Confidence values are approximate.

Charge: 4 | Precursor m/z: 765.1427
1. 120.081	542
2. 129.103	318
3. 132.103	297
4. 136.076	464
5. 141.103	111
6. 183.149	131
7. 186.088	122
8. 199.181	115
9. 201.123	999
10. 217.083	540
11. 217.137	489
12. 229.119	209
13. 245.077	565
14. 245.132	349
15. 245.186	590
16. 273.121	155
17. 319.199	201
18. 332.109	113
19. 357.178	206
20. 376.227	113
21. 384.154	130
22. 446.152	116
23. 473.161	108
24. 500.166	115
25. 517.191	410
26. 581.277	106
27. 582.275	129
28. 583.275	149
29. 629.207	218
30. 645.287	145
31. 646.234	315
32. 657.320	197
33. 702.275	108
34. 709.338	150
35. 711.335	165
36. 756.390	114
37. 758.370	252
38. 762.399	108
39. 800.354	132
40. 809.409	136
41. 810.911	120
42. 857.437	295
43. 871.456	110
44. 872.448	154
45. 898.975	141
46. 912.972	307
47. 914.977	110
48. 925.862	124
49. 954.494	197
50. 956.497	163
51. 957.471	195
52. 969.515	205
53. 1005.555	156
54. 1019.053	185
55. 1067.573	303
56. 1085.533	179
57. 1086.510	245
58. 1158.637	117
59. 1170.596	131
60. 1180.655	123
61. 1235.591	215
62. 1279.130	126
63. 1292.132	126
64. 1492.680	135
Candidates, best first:
- DESNAEPLSEDKGNLLLTGDKDQLVMLL (prob. 0.90)
Formula: C130H217N33O49S
Monoisotopic mass: 3056.5224 Da
Mass error: +6.3 ppm
Intensity explained: 30%
Peak annotations: 132.103 -> y1 +L; 245.186 -> y2 +L; 376.227 -> y3 +M; 245.077 -> b2 +DE; 332.109 -> b3 +S; 446.152 -> b4 +N; 517.191 -> b5 +A; 646.234 -> b6 +E; 800.354 -> b15++; 1235.591 -> b23++; 1292.132 -> b24++ +L; 500.166 -> b5-NH3; 629.207 -> b6-NH3; 217.083 -> a2; 273.121 -> int(SNA); 357.178 -> int(DQL)

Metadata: The digestion used Asp-N. For these measurements the instrument was Orbitrap Exploris 480 and fragmentation was done by HCD.